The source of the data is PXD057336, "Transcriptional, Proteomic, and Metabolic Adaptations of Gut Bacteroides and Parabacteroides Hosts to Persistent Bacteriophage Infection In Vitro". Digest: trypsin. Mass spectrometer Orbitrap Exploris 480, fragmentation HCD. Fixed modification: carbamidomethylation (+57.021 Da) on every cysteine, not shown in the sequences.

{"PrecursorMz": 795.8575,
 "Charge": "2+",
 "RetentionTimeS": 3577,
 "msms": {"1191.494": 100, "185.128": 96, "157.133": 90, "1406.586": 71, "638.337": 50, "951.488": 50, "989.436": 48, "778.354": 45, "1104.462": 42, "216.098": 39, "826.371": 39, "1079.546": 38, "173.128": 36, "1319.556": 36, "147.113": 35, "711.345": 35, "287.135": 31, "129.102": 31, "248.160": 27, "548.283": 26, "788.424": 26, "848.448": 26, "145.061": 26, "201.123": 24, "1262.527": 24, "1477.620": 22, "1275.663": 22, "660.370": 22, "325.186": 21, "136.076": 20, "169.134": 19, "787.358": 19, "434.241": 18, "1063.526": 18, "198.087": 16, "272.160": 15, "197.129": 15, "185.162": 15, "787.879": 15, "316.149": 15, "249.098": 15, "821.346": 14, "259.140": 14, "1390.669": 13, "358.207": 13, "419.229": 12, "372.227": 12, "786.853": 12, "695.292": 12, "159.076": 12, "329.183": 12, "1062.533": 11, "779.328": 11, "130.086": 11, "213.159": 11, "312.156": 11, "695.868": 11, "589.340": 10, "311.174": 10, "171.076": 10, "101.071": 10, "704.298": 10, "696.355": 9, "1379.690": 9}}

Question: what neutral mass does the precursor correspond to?
The m/z less the proton mass (1.00728), all multiplied by 2, is 1589.700 Da.

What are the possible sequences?
IASGASDYDYNWTK - 0.99

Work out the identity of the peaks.
129.102 (y1-H2O), 130.086 (y1-NH3), 136.076 (Y immonium), 145.061 (internal SG), 147.113 (y1), 157.133 (a2), 159.076 (internal AS), 185.128 (b2), 198.087 (internal ASG-H2O), 216.098 (internal ASG), 248.160 (y2), 272.160 (b3), 287.135 (internal ASGA), 311.174 (b4-H2O), 329.183 (b4), 434.241 (y3), 548.283 (y4), 711.345 (y5), 786.853 (p-H2O²⁺), 787.358 (p-H2O²⁺ 13C), 826.371 (y6), 989.436 (y7), 1104.462 (y8), 1191.494 (y9), 1262.527 (y10), 1319.556 (y11), 1406.586 (y12), 1477.620 (y13)

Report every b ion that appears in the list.
b2, b3 and b4.

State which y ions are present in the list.
y1, y2, y3, y4, y5, y6, y7, y8, y9, y10, y11, y12 and y13.